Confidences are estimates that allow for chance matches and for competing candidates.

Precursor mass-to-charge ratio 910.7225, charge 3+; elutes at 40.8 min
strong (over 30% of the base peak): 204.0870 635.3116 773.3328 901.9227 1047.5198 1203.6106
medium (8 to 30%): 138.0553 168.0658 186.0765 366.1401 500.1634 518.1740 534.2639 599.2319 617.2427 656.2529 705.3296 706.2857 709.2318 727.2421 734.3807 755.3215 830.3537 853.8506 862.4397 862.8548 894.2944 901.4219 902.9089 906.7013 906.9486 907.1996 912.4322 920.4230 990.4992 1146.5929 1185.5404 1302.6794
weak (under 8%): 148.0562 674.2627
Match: (-17.03)-QSSYGQQSYNNQGQQNTESSGGQGGR
P(correct): 60%
Other contenders: anything else (40%)
Neutral mass: 2729.146 Da
What each peak is:
705.3296: y8
Likely co-fragmented peptide: EDGSEVGVGGAQVTGSNTR (2+, m/z 910.43): b5 518.1740, y5 534.2639, b6 617.2427, y6 635.3116, b7 674.2627, y7 734.3807, b8 773.3328, b9 830.3537, y8 862.4397, y10 990.4992, y11 1047.5198, y12 1146.5929, b13 1185.5404, y13 1203.6106, y14 1302.6794

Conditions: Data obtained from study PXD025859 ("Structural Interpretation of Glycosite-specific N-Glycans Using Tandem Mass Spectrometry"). Cleaved with trypsin. How were the spectra acquired? On Orbitrap Fusion Lumos, using HCD.